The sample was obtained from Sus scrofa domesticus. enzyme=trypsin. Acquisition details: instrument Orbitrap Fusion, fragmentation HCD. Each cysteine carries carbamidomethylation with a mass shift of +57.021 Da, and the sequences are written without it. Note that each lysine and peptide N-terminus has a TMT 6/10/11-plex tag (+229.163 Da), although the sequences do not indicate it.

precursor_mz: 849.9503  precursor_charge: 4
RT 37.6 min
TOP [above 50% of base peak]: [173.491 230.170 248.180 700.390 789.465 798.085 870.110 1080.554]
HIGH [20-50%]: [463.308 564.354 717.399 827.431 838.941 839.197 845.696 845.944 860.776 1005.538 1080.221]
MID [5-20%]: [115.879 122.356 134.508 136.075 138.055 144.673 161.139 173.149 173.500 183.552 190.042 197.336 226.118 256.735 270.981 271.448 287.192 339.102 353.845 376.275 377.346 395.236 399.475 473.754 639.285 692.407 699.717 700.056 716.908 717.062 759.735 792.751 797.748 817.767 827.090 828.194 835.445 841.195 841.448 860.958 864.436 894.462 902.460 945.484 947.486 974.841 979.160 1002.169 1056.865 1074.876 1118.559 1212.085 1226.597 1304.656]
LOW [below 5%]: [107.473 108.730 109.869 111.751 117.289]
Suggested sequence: GSTIETEQKEDKNEDSEPQTSK
Probability: 99%
Alternative assignments: n/a
PTMs: only the fixed ones | Formula: C131[13C]16H242N32[15N]4O54 | Calculated monoisotopic mass: 3395.7715 Da | Error: +0.2 ppm | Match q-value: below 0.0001 | Neutral mass: 3395.772 Da | Order taken from the database: S2-T3, I4-E5, T6-E7, Q8-K9, E10-D11, K12-E14
Fragment matches: y1 376.275 | y2 463.308 | y3 564.354 | y4 692.407 | y5 789.465 | y5++ 395.236 | y7 1005.538 | y11++ 860.958 | y19+++ 974.841 | b1 287.192 | b5 717.399 | b7 947.486 | b9++ 716.908 | b11++ 838.941 | b14+++ 759.735 | b15+++ 798.085 | b16+++ 827.090 | b17++ 1304.656 | b17+++ 870.110 | b18+++ 902.460 | parent-NH3++++ 845.696 | tag ion 230.170 | parent-NH3++++ iso1 845.944